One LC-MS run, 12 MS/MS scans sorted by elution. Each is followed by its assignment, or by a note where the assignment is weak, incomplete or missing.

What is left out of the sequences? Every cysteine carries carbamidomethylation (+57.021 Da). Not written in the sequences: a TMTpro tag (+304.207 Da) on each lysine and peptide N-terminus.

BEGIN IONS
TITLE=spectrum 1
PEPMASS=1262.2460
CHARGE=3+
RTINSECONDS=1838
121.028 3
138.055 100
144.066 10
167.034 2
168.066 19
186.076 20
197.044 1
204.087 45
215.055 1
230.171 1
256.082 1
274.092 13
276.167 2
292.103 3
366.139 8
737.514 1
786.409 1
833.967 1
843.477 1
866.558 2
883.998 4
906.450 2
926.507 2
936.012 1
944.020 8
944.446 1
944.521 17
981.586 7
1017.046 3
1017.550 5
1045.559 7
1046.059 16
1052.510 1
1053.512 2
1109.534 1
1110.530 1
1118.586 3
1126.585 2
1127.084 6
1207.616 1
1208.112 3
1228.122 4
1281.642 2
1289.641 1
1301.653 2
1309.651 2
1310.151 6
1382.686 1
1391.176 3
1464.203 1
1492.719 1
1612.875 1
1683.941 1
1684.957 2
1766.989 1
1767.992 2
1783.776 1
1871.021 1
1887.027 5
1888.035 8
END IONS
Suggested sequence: KEDALN(+2100.76)ETR - fairly high, 90%
Precursor error: +2.6 ppm
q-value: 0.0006
Source protein: Clusterin (CLU, P10909)
Location: 81-89
Neutral mass: 3783.716 Da
Marked peaks: HexNAc fragment oxonium (138.055), HexNAc fragment oxonium (144.066), HexNAc-2H2O oxonium (168.066), HexNAc-H2O oxonium (186.076), HexNAc oxonium (204.087), NeuAc-H2O oxonium (274.092), y2 (276.167), NeuAc oxonium (292.103), HexHexNAc oxonium (366.139), b1 (737.514), b2 (866.558), Y1^2 (944.020), Y1^2 M+1 (944.521), b3 (981.586), Y1+Fuc^2 (1017.046), Y1+Fuc^2 M+1 (1017.550), Y2^2 (1045.559), Y2^2 M+1 (1046.059), Y2+Fuc^2 (1118.586), Y3^2 (1126.585), Y3^2 M+1 (1127.084), Y4^2 (1207.616), Y4^2 M+1 (1208.112), Y0 (1683.941), Y0 M+1 (1684.957), Y1 (1887.027), Y1 M+1 (1888.035)

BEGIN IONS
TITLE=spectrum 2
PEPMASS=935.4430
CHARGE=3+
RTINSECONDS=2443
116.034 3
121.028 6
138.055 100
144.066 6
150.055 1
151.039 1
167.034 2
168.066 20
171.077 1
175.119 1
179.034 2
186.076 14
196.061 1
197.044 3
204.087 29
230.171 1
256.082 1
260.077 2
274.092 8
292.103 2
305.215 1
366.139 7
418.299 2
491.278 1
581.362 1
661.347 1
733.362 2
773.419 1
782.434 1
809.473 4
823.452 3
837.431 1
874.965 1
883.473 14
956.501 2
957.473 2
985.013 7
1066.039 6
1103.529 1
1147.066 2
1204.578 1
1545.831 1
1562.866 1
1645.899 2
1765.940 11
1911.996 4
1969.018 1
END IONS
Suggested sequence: LYLDHNNLTR carrying about 1241 Da of N-glycan of unsettled composition - fairly high, 90%
Neutral mass: 2803.307 Da
Marked peaks: HexNAc fragment oxonium (138.055), HexNAc fragment oxonium (144.066), HexNAc-2H2O oxonium (168.066), y1 (175.119), HexNAc-H2O oxonium (186.076), HexNAc oxonium (204.087), cleaved tag (305.215), HexHexNAc oxonium (366.139), b1 (418.299), b2 (581.362), b4 (809.473), Y1^2 (883.473), Y1+Fuc^2 (956.501), Y2^2 (985.013), Y3^2 (1066.039), Y4^2 (1147.066), Y0 (1562.866), Y1 (1765.940), Y1+Fuc (1911.996), Y2 (1969.018)

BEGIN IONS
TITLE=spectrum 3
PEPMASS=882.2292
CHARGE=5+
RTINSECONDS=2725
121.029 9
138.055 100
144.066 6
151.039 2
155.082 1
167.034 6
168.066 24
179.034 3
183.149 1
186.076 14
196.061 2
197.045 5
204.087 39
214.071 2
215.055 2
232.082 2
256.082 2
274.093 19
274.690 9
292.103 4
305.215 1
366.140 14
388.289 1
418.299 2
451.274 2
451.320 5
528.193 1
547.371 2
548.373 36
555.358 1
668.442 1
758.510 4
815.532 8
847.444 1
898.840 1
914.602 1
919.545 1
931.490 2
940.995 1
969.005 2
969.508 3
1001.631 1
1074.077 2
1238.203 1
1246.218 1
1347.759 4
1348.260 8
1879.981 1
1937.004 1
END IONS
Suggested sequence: LHINHNN(+1913.68)LTESVGPLPK selected as M+2 - fairly high, 90%
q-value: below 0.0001
Source protein: Lumican (LUM, P51884)
Location: 121-137
Neutral mass: 4406.110 Da (M+2 peak)
Marked peaks: HexNAc fragment oxonium (138.055), HexNAc fragment oxonium (144.066), int(GP) (155.082), HexNAc-2H2O oxonium (168.066), HexNAc-H2O oxonium (186.076), HexNAc oxonium (204.087), NeuAc-H2O oxonium (274.093), y2^2 (274.690), NeuAc oxonium (292.103), cleaved tag (305.215), HexHexNAc oxonium (366.140), b1 (418.299), b5-18^2 (451.274), y1 (451.320), Hex2HexNAc oxonium (528.193), y2 (548.373), b2 (555.358), b3 (668.442), y4 (758.510), y5 (815.532), Y1^3 (898.840), y6 (914.602), b5 (919.545), y7 (1001.631), Y0^2 (1246.218), Y1^2 (1347.759), Y1^2 M+1 (1348.260)

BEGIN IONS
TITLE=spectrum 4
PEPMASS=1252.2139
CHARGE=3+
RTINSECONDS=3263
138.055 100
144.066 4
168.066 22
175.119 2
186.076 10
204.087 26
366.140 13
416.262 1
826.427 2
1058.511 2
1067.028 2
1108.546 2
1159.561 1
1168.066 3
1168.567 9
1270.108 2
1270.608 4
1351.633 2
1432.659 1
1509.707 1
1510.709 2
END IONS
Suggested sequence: no peptide assigned
Neutral mass: 3753.620 Da

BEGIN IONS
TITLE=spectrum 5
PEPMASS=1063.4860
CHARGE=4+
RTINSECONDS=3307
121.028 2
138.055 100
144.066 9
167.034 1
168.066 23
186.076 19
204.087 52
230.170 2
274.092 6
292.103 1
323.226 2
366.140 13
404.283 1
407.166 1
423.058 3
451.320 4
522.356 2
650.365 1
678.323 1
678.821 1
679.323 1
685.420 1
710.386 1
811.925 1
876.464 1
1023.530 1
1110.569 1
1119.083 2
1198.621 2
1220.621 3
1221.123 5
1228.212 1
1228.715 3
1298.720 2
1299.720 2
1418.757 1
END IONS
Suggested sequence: VDLEDFENNTAYAK plus an N-glycan near 2013 Da; its composition is open, taking the precursor as the M+1 isotope peak - fairly high, 90%
Neutral mass: 4249.915 Da
Marked peaks: HexNAc fragment oxonium (138.055), HexNAc fragment oxonium (144.066), HexNAc-2H2O oxonium (168.066), HexNAc-H2O oxonium (186.076), HexNAc oxonium (204.087), HexHexNAc oxonium (366.140), b1 (404.283), y1 (451.320), y2 (522.356), y3 (685.420), b5 (876.464), b6 (1023.530), Y0^2 (1119.083), Y1^2 (1220.621), Y1^2 M+1 (1221.123)

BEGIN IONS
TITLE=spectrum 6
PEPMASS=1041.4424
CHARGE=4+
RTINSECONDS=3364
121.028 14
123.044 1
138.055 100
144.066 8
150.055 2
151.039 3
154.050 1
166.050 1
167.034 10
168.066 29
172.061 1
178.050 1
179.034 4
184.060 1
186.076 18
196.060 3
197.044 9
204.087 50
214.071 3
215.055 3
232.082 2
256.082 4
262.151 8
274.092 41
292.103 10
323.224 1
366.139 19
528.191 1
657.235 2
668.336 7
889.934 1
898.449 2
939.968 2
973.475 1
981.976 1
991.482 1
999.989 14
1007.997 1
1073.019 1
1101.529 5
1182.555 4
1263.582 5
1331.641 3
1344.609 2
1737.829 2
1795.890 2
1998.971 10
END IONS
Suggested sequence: FENQTGFPPPDSR carrying about 2367 Da of N-glycan of unsettled composition - fairly high, 90%
Neutral mass: 4161.740 Da
Marked peaks: HexNAc fragment oxonium (138.055), HexNAc fragment oxonium (144.066), HexNAc-2H2O oxonium (168.066), HexNAc-H2O oxonium (186.076), HexNAc oxonium (204.087), y2 (262.151), NeuAc-H2O oxonium (274.092), NeuAc oxonium (292.103), HexHexNAc oxonium (366.139), Hex2HexNAc oxonium (528.191), HexHexNAcNeuAc oxonium (657.235), y6 (668.336), Y0^2 (898.449), y9 (973.475), Y1^2 (999.989), y10 (1101.529), Y3^2 (1182.555), Y4^2 (1263.582), y12 (1344.609), Y0 (1795.890), Y1 (1998.971)

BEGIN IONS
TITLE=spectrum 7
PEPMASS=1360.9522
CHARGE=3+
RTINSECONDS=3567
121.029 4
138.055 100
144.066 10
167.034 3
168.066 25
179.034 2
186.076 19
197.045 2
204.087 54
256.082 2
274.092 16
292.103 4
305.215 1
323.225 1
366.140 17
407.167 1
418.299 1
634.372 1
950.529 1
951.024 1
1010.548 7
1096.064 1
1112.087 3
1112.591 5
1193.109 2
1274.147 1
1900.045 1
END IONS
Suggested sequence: no reliable match
Neutral mass: 4079.835 Da

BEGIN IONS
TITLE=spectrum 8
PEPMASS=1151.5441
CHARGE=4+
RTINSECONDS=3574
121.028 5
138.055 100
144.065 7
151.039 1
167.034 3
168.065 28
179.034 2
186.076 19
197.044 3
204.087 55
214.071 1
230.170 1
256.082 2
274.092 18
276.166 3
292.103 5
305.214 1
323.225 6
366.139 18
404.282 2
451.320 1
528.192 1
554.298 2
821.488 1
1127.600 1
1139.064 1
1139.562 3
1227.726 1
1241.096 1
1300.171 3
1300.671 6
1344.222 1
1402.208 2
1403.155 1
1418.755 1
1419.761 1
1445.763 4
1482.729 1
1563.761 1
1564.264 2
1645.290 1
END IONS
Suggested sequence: none found
Neutral mass: 4602.147 Da

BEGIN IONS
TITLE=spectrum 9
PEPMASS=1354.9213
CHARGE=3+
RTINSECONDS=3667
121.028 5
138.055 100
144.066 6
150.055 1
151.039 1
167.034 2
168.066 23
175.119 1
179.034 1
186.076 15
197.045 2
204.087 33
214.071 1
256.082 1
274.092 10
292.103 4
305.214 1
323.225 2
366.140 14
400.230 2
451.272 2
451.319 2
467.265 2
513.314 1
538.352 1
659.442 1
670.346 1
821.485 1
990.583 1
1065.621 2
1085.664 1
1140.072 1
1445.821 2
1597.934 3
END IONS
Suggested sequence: no reliable match
Neutral mass: 4061.742 Da

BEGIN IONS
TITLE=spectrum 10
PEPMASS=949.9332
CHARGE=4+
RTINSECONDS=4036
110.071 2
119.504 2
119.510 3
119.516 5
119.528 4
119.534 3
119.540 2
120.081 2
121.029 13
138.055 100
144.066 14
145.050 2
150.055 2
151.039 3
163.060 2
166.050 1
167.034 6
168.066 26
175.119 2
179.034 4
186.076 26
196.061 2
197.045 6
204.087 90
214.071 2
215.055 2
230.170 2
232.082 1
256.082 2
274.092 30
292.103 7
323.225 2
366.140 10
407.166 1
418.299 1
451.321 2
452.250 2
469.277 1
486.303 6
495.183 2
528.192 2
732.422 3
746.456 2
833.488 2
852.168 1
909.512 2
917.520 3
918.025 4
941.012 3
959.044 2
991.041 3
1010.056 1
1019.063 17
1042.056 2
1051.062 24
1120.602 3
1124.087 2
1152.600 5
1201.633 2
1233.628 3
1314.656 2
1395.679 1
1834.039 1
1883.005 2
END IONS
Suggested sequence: M(+15.99)IEN(+1897.68)GSLSFLPTLR selected as M+1 - fairly high, 90%
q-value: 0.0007
Source protein: Biglycan (BGN, P21810)
Location: 267-280
Neutral mass: 3795.704 Da (M+1 peak)
Marked peaks: immonium F (120.081), HexNAc fragment oxonium (138.055), HexNAc fragment oxonium (144.066), HexNAc-2H2O oxonium (168.066), y1 (175.119), HexNAc-H2O oxonium (186.076), HexNAc oxonium (204.087), NeuAc-H2O oxonium (274.092), NeuAc oxonium (292.103), HexHexNAc oxonium (366.140), b1 (452.250), y4-17 (469.277), y4 (486.303), Hex2HexNAc oxonium (528.192), y6 (746.456), y7 (833.488), Y1^2 (1051.062), Y1+Fuc^2 (1124.087), Y3^2 (1233.628), Y4^2 (1314.656), Y5^2 (1395.679)

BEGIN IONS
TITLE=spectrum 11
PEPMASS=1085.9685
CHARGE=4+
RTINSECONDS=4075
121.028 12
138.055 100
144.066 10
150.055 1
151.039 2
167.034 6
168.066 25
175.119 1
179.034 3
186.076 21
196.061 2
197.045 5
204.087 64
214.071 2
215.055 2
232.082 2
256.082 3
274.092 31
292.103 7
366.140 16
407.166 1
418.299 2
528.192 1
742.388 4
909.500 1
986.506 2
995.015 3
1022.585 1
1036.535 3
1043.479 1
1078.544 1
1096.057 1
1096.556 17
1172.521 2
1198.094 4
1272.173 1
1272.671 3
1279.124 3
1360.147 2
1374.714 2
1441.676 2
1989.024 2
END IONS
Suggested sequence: no confident match
Neutral mass: 4339.845 Da

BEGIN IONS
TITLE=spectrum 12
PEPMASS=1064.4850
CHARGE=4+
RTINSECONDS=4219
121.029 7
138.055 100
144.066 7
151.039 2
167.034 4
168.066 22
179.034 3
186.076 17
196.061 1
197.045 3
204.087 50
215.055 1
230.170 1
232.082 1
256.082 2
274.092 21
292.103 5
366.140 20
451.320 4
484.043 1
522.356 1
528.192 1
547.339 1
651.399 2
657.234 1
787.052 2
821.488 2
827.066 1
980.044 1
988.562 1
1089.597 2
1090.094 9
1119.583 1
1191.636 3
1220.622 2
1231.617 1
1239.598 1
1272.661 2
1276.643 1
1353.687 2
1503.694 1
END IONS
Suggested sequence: no peptide assigned
Neutral mass: 4253.911 Da

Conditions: Organism: Homo sapiens. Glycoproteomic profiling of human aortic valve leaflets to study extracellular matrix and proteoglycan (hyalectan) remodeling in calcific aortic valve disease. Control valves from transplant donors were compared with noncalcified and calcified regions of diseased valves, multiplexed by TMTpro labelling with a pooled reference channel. Guanidine HCl extracts of valve leaflets; reduction, alkylation, trypsin/LysC digestion, C18 cleanup, TMTpro 16plex labelling, HILIC-Z glycopeptide enrichment into 16 fractions; nanoLC C18 on Orbitrap Ascend with HCD-alt-EThcD. Sample details: material: aortic valve leaflet; extract: guanidine HCl extract, glycopeptide enriched (HILIC-Z); multiplexed groups: control valve, noncalcified and calcified regions of diseased valve, pooled reference. Digestion protease: trypsin. Instrument used: Orbitrap Ascend. Fragmentation used: HCD.